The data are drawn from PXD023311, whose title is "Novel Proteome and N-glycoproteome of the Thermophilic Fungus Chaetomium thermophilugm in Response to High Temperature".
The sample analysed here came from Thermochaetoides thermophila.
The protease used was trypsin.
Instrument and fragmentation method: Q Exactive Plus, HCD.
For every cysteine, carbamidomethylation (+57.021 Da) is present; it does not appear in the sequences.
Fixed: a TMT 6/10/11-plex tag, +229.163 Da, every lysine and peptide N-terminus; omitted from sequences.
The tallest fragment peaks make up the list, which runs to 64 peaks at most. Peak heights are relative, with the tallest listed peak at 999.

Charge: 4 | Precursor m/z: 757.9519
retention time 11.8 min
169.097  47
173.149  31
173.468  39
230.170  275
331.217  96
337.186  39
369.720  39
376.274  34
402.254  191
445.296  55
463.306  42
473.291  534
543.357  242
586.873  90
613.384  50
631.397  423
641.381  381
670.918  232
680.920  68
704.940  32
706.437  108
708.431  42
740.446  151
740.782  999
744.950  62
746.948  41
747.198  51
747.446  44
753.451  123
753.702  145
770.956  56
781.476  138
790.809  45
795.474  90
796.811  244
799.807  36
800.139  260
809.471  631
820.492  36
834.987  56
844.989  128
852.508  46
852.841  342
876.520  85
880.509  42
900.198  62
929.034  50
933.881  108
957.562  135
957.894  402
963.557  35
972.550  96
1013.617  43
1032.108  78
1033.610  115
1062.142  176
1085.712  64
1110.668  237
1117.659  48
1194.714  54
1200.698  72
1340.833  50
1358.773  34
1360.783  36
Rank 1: TAAPAPAPPKQEAPASPKPASK
Match confidence: confident, 99%
Elemental formula: C126[13C]16H234N30[15N]4O37 | Error: -3.5 ppm | Explained intensity: 81% | Bond coverage: 17 of 21 | Order taken from the database: P6-A7, P14-A15, P17-K18, P19-A20
Interpreted peaks: {"y15^3": 740.782, "b7": 809.471, "b3": 473.291, "y4": 631.397, "b5": 641.381, "y19^3": 852.841, "cleaved tag": 230.170, "b18^3": 800.139, "y17^3": 796.811, "y6^2": 543.357, "y15^2": 1110.668, "y9^2": 670.918, "b2": 402.254, "y14^2": 1062.142, "parent-NH3^4": 753.702, "a7": 781.476, "b13^2": 844.989, "parent-H2O^4": 753.451, "y10^2": 706.437, "b1": 331.217, "b16^2": 972.550, "y7^2": 586.873, "y20^3": 876.520, "b10^2": 680.920, "y6": 1085.712, "b11^2": 744.950, "y21^3": 900.198, "y11^2": 770.956, "y12^2": 834.987, "a3": 445.296, "y17^2": 1194.714, "y9": 1340.833, "b15^2": 929.034, "y4-H2O": 613.384, "int. AP": 169.097, "y13^2": 1013.617, "y2": 463.306, "y14^3": 708.431, "int. PPKQEA": 880.509, "int. APAP": 337.186, "y18^3": 820.492, "y1": 376.274}